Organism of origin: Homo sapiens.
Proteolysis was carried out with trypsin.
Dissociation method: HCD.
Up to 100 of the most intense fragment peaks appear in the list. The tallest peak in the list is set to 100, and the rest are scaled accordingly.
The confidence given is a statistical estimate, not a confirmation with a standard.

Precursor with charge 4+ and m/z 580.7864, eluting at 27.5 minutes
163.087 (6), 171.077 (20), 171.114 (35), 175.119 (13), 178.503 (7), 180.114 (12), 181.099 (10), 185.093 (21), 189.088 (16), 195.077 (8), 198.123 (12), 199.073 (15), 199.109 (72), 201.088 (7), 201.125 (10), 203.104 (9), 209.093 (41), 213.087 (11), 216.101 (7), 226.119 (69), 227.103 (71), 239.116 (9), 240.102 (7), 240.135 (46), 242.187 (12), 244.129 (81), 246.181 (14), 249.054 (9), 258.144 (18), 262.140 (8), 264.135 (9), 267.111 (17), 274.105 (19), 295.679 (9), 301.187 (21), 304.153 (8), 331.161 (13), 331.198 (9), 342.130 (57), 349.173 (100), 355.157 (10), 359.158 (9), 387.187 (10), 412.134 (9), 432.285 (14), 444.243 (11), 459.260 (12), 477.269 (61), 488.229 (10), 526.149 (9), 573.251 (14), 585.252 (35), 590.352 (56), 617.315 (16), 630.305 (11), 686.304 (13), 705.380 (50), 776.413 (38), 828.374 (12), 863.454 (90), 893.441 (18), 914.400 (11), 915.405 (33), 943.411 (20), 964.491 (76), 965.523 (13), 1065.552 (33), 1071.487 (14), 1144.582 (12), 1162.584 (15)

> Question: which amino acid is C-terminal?
That is lysine (K).

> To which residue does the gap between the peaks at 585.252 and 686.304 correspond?
For a gap of 101.052, the match is threonine (T), with residue mass 101.048.

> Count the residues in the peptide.
The peptide has 22 residues.

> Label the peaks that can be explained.
internal TS-H2O = 171.077, internal PT-CO = 171.114, internal PT-H2O = 181.099, internal SP = 185.093, internal TS = 189.088, internal PT = 199.109, internal AE = 201.088, internal TT = 203.104, internal DP = 213.087, b2-H2O = 226.119, b2-NH3 = 227.103, internal EK-H2O = 240.135, internal LK = 242.187, b2 = 244.129, internal EK = 258.144, y2 = 262.140, internal DTG = 274.105, y5++ = 295.679, y3-H2O = 331.161, internal DPE = 342.130, y3 = 349.173, internal TGAE = 359.158, internal SPTT = 387.187, internal DLKS = 444.243, y4-H2O = 459.260, y4 = 477.269, internal PTTSAD = 573.251, b5 = 585.252, y5 = 590.352, b6 = 686.304, y6 = 705.380, y7 = 776.413, y8 = 863.454, a9 = 915.405, b9 = 943.411, y9 = 964.491, y10 = 1065.552, b10 = 1071.487, y11-H2O = 1144.582, y11 = 1162.584

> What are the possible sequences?
KDPEDTGAEKSPTTSADLKSDK
Confidence: 0.99
Close rivals: n/a

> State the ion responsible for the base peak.
m/z 349.173 = y3; the last 3 residues (SDK), charge 1+.